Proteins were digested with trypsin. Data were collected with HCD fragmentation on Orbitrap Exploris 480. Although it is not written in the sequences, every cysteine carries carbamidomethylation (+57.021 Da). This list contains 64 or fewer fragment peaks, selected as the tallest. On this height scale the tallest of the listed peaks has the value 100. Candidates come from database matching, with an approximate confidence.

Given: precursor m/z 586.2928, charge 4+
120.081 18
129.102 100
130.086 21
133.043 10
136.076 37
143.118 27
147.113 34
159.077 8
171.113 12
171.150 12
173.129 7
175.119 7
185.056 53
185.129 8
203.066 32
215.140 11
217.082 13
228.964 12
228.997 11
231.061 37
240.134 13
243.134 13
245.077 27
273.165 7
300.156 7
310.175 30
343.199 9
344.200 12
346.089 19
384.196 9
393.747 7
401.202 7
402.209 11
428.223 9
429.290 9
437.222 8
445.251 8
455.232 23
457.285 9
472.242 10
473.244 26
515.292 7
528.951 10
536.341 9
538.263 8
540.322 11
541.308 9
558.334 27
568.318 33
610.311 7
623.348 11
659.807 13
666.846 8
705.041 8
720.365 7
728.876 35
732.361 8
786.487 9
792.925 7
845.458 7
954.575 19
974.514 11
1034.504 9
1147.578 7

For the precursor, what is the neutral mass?
In daltons, 2341.142, from (m/z − 1.00728) × 4.

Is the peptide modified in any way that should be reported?
None.

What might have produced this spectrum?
{"DDDELGIKPMNCPAHILIYK": "very high"}

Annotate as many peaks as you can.
| m/z | ion |
|---|---|
| 129.10 | y1-H2O |
| 130.09 | y1-NH3 |
| 133.04 | imm. C(cam) |
| 136.08 | imm. Y |
| 147.11 | y1 |
| 203.07 | a2 |
| 231.06 | b2 |
| 300.16 | internal ELG |
| 310.18 | y2 |
| 346.09 | b3 |
| 393.75 | y6++ |
| 528.95 | y13+++ |
| 536.34 | y4 |
| 623.35 | y16+++ |
| 720.37 | y12-NH3++ |
| 728.88 | y12++ |
| 786.49 | y6 |
| 792.93 | y13++ |
| 954.58 | y8 |